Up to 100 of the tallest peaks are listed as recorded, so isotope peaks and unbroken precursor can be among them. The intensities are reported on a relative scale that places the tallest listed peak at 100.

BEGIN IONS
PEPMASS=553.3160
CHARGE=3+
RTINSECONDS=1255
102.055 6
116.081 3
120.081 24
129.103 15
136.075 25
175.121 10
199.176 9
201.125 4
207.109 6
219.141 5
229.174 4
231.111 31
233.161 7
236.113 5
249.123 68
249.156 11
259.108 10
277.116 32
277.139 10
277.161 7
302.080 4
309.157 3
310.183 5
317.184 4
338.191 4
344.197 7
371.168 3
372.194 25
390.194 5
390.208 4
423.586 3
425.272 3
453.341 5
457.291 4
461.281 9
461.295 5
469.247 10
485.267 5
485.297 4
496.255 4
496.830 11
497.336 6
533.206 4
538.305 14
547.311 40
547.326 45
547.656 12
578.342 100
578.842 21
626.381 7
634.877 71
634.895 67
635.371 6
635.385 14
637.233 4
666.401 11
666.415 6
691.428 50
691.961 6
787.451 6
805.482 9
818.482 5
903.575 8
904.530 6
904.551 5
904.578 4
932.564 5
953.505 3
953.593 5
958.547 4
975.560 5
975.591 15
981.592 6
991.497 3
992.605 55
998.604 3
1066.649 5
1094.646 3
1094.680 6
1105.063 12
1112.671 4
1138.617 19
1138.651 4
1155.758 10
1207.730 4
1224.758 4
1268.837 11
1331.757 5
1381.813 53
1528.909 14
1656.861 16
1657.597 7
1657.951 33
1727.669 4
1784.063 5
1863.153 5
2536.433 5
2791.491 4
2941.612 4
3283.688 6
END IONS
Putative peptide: EFILYAVRKSIYR - very strong, 99%
Monoisotopic mass: 1656.9352 Da
Intensity explained: 60%
Bonds covered: 11 of 12
Protein's organism: Homo sapiens
Precursor neutral mass: 1656.926 Da
Fragment ions:
- y9²⁺, 578.342
- y10²⁺, 634.877
- a2, 249.123
- y8, 992.605
- y11, 1381.813
- y11²⁺, 691.428
- precursor-H2O³⁺, 547.311
- precursor, 1657.951
- b2, 277.116
- imm(Y), 136.075
- b3-H2O, 372.194
- imm(F), 120.081
- y9²⁺ 13C, 578.842
- y8-NH3, 975.591
- y4, 538.305
- y10²⁺ 13C, 635.385
- y12, 1528.909
- y5, 666.401
- b2-H2O, 259.108
- y1, 175.121
- y7²⁺, 461.281
- y6-NH3, 805.482
- y7-H2O, 903.575
- LY internal, 277.161
- y10-NH3²⁺, 626.381
- y7-NH3, 904.530
- a1, 102.055
- y10²⁺ 13C, 635.371
- b8-NH3, 975.560
- b7-H2O, 818.482
- b4-H2O, 485.267
- b3, 390.208
- y2, 338.191
- y9-NH3, 1138.651
- b10, 1207.730
- SI internal, 201.125
- y7-H2O 13C, 904.578
- y10³⁺, 423.586

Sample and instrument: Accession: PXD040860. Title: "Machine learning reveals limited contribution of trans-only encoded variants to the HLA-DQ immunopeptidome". The sample originates from Homo sapiens. The samples were not digested with a protease. Spectra from TripleTOF 5600.